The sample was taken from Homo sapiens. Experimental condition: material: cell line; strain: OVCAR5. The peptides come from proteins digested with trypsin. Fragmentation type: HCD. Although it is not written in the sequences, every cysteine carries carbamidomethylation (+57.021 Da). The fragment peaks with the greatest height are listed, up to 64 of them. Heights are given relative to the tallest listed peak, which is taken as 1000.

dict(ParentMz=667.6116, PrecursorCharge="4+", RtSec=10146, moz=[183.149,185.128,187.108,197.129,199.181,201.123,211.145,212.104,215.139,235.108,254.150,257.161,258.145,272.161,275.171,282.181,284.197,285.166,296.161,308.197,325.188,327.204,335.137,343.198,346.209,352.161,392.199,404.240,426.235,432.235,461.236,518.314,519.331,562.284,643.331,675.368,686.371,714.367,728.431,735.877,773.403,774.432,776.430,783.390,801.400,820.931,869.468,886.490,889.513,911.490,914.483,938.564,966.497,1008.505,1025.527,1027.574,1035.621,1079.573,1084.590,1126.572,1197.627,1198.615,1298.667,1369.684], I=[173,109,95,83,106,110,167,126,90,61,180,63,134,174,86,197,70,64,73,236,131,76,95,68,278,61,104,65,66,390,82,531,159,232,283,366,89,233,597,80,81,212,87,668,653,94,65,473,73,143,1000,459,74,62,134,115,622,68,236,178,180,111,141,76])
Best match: RQFPNASLIGLTATATNHVLTDAQK, confident, 99%
Modified residues: none; Explained intensity: 64%; Backbone bonds with an ion: 21 of 24; Protein's organism: Homo sapiens; Precursor neutral mass: 2666.417 Da
Ions assigned:
197.129 → int. LT-H2O
201.123 → int. SL
212.104 → int. PN
215.139 → int. LT
254.150 → int. ASL-H2O
257.161 → y2-H2O
258.145 → y2-NH3
272.161 → int. ASL
275.171 → y2
284.197 → int. LIG
285.166 → b2
343.198 → int. GLTA
346.209 → y3
392.199 → b7-H2O++
404.240 → a3
432.235 → b3
461.236 → y4
562.284 → y5
643.331 → b5
675.368 → y6
686.371 → a6
714.367 → b6
735.877 → y14++
773.403 → a7
774.432 → y7
783.390 → b7-H2O
801.400 → b7
820.931 → y16++
886.490 → a8
911.490 → y8
914.483 → b8
1008.505 → y9-NH3
1025.527 → y9
1027.574 → b9
1084.590 → b10
1126.572 → y10
1197.627 → y11
1298.667 → y12
1369.684 → y13